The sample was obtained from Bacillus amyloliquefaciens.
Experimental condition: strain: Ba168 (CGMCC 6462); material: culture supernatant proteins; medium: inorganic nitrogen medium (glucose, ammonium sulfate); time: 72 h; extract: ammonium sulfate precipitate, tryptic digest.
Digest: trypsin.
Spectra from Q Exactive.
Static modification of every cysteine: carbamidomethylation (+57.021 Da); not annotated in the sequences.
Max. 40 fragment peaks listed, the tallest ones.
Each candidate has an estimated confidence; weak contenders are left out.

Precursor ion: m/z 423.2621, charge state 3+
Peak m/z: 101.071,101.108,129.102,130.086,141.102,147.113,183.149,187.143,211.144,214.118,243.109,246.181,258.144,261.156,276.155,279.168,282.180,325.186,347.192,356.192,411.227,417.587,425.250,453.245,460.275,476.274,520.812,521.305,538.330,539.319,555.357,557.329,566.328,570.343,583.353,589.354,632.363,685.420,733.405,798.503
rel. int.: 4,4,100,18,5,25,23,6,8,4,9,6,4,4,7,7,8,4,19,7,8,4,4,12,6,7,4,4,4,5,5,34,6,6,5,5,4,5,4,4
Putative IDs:
#1 KVNQLKPIAEK	secure, 99%
Modifications: none | Chemical formula: C57H102N16O16 | Calculated mass: 1266.7660 Da | Precursor error: -1.2 ppm | Cleavages seen: 9 of 10 | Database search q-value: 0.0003 | Order not fixed by the main ion series: N3-Q4
Annotation: 147.113 [y1], 276.155 [y2], 347.192 [y3], 460.275 [y4], 557.329 [y5], 279.168 [y5^2+], 685.420 [y6], 798.503 [y7], 520.812 [y9^2+], 570.343 [y10^2+], 583.353 [b5], 129.102 [y1-H2O], 130.086 [y1-NH3], 258.144 [y2-H2O], 539.319 [y5-H2O], 211.144 [b2-NH3], 325.186 [b3-NH3], 453.245 [b4-NH3], 566.328 [b5-NH3], 101.108 [a1], 555.357 [a5], 417.587 [precursor-NH3^3+], 214.118 [internal VN], 243.109 [internal NQ], 282.180 [internal PIA], 356.192 [internal NQL], 101.071 [imm Q]